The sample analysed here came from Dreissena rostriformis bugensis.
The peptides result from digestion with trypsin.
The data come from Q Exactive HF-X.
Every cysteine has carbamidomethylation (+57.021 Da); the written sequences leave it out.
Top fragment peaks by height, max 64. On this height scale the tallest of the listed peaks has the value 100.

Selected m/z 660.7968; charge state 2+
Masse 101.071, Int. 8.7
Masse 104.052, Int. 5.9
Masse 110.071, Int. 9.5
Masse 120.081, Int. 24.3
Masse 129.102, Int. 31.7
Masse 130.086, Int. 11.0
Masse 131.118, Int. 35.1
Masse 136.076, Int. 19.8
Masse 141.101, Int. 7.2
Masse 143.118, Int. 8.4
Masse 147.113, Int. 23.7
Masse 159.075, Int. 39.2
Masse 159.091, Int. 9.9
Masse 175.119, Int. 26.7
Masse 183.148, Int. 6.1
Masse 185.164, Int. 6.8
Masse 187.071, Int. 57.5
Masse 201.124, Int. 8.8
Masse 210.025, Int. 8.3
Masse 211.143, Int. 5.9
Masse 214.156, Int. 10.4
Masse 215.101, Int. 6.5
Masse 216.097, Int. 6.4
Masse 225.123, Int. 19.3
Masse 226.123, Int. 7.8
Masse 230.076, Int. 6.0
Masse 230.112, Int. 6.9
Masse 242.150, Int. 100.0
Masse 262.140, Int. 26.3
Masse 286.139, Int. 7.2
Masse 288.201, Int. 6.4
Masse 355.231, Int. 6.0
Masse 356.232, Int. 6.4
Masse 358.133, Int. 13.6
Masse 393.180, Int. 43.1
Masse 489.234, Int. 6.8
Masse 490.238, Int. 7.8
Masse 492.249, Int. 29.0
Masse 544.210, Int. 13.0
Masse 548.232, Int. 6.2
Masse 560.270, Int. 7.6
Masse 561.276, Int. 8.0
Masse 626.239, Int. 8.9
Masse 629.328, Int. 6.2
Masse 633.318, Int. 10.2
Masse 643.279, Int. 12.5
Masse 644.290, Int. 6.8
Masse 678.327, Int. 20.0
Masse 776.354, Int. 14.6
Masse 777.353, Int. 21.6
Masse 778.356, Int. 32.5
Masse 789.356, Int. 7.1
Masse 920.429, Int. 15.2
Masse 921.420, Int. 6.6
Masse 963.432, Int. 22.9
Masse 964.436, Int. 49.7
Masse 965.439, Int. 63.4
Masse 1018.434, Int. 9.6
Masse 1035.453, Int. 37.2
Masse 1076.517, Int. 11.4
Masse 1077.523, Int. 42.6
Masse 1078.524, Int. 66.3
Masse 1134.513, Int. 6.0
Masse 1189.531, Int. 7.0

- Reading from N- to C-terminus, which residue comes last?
  Lysine [K].

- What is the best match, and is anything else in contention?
  * DAVDNQWVMDK | very strong, 99%

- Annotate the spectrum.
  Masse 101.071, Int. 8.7 imm(Q)
Masse 104.052, Int. 5.9 imm(M)
Masse 110.071, Int. 9.5 ?
Masse 120.081, Int. 24.3 ?
Masse 129.102, Int. 31.7 y1-H2O
Masse 130.086, Int. 11.0 y1-NH3
Masse 131.118, Int. 35.1 ?
Masse 136.076, Int. 19.8 ?
Masse 141.101, Int. 7.2 ?
Masse 143.118, Int. 8.4 ?
Masse 147.113, Int. 23.7 y1
Masse 159.075, Int. 39.2 a2
Masse 159.091, Int. 9.9 imm(W)
Masse 175.119, Int. 26.7 ?
Masse 183.148, Int. 6.1 ?
Masse 185.164, Int. 6.8 ?
Masse 187.071, Int. 57.5 b2
Masse 201.124, Int. 8.8 ?
Masse 210.025, Int. 8.3 ?
Masse 211.143, Int. 5.9 ?
Masse 214.156, Int. 10.4 ?
Masse 215.101, Int. 6.5 ?
Masse 216.097, Int. 6.4 ?
Masse 225.123, Int. 19.3 ?
Masse 226.123, Int. 7.8 ?
Masse 230.076, Int. 6.0 ?
Masse 230.112, Int. 6.9 ?
Masse 242.150, Int. 100.0 ?
Masse 262.140, Int. 26.3 y2
Masse 286.139, Int. 7.2 b3
Masse 288.201, Int. 6.4 ?
Masse 355.231, Int. 6.0 ?
Masse 356.232, Int. 6.4 ?
Masse 358.133, Int. 13.6 internal DNQ
Masse 393.180, Int. 43.1 y3
Masse 489.234, Int. 6.8 ?
Masse 490.238, Int. 7.8 ?
Masse 492.249, Int. 29.0 y4
Masse 544.210, Int. 13.0 ?
Masse 548.232, Int. 6.2 ?
Masse 560.270, Int. 7.6 ?
Masse 561.276, Int. 8.0 ?
Masse 626.239, Int. 8.9 b6-NH3
Masse 629.328, Int. 6.2 ?
Masse 633.318, Int. 10.2 ?
Masse 643.279, Int. 12.5 ?
Masse 644.290, Int. 6.8 ?
Masse 678.327, Int. 20.0 y5
Masse 776.354, Int. 14.6 ?
Masse 777.353, Int. 21.6 ?
Masse 778.356, Int. 32.5 ?
Masse 789.356, Int. 7.1 y6-NH3
Masse 920.429, Int. 15.2 y7
Masse 921.420, Int. 6.6 ?
Masse 963.432, Int. 22.9 ?
Masse 964.436, Int. 49.7 ?
Masse 965.439, Int. 63.4 ?
Masse 1018.434, Int. 9.6 y8-NH3
Masse 1035.453, Int. 37.2 y8
Masse 1076.517, Int. 11.4 ?
Masse 1077.523, Int. 42.6 ?
Masse 1078.524, Int. 66.3 ?
Masse 1134.513, Int. 6.0 y9
Masse 1189.531, Int. 7.0 ?